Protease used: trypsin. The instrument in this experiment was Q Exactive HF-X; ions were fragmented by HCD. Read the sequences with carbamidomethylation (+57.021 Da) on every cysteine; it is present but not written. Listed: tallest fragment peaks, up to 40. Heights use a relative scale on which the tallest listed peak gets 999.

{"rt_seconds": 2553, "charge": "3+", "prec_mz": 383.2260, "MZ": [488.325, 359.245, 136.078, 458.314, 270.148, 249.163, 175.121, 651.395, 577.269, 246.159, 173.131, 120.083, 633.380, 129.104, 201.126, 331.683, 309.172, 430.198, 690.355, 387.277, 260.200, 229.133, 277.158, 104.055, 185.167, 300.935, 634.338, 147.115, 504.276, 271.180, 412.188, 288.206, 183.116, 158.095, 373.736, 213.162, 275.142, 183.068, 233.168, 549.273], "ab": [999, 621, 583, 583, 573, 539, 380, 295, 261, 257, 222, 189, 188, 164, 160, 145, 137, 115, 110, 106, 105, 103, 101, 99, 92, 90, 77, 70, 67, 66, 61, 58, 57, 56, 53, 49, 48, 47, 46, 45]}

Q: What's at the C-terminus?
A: Arginine, i.e. R.

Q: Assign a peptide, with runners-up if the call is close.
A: ADKDFIVIAR (confident)

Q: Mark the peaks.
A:
y_3: 359.25
y_4: 458.31
y_1: 175.12
b_5: 577.27
y_2: 246.16
immonium F: 120.08
b_4: 430.20
b_6: 690.36
y_2-NH3: 229.13
b_4-H2O: 412.19
y_1-NH3: 158.10
a_5: 549.27

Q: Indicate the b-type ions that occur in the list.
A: b4, b5 and b6.